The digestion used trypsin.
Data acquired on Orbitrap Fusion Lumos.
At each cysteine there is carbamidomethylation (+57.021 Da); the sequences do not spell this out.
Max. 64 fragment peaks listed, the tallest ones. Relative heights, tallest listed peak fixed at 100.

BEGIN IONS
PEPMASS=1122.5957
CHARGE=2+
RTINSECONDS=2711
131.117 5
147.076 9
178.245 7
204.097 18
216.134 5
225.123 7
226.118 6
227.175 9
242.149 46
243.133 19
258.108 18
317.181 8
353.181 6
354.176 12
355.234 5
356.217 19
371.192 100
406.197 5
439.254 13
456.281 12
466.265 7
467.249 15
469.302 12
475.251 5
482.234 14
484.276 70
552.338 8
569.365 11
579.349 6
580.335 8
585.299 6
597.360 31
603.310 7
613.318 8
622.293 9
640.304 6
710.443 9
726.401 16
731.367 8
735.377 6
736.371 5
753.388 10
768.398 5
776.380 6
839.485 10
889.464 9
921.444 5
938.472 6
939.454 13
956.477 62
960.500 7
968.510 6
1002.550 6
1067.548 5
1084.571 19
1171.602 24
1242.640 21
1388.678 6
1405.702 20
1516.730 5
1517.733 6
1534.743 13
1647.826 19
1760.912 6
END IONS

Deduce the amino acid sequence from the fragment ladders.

Precursor m/z 1122.5957, charge 2+, neutral mass 2243.177 Da.

The y ions, taken from the C-terminus, build up from water plus a proton (19.018):
y1 147.076: +128.058 = Q
y2 204.097: +57.021 = G
y3 317.181: +113.084 = L/I
y5 475.251: +158.070 = possibly A + S, or G + T
y6 603.310: +128.059 = Q
y7 731.367: +128.057 = Q
y9 956.477: +225.110 = possibly P + Q
y10 1084.571: +128.094 = K
y11 1171.602: +87.031 = S
y12 1242.640: +71.038 = A
y13 1405.702: +163.062 = Y
y14 1534.743: +129.041 = E
y15 1647.826: +113.083 = L/I
y16 1760.912: +113.086 = L/I
Remainder from the last y ion to MH+: 483.27 = a gap (residues unknown)

Beginning at a proton (1.007), read the b ions from the N-terminus:
b2 242.149: +241.142 = possibly L/I + Q
b3 371.192: +129.043 = E
b4 484.276: +113.084 = L/I
b5 597.360: +113.084 = L/I
b6 710.443: +113.083 = L/I
b7 839.485: +129.042 = E
b8 1002.550: +163.065 = Y

Reading, N- to C-terminus: [241.142]ELLLEYASK[225.110]QQ[158.070]LGQ (unresolved stretches are given as masses). Mass does not tell L from I, so L stands for either.

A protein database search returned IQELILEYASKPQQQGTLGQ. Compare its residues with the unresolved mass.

IQ accounts for the 241.142 gap (calc. 241.143).
PQ accounts for the 225.110 gap (calc. 225.111).
GT accounts for the 158.070 gap (calc. 158.069).
Peptide mass: 2243.180 Da (calculated).

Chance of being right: 0.99
Matched peaks:
147.076	y1
204.097	y2
317.181	y3
475.251	y5
603.310	y6
731.367	y7
956.477	y9
1084.571	y10
1171.602	y11
1242.640	y12
1405.702	y13
1534.743	y14
1647.826	y15
1760.912	y16
242.149	b2
371.192	b3
484.276	b4
597.360	b5
710.443	b6
839.485	b7
1002.550	b8
585.299	y6-H2O
938.472	y9-H2O
939.454	y9-NH3
1067.548	y10-NH3
1388.678	y13-NH3
1516.730	y14-H2O
225.123	b2-NH3
353.181	b3-H2O
466.265	b4-H2O
467.249	b4-NH3
579.349	b5-H2O
580.335	b5-NH3
456.281	a4
569.365	a5
216.134	int. SK
226.118	int. PQ
227.175	int. LI
243.133	int. EL
258.108	int. QE
354.176	int. PQQ
356.217	int. ELI
406.197	int. LEY
469.302	int. ELIL
482.234	int. PQQQ
640.304	int. PQQQGT
1517.733	y14-H2O 13C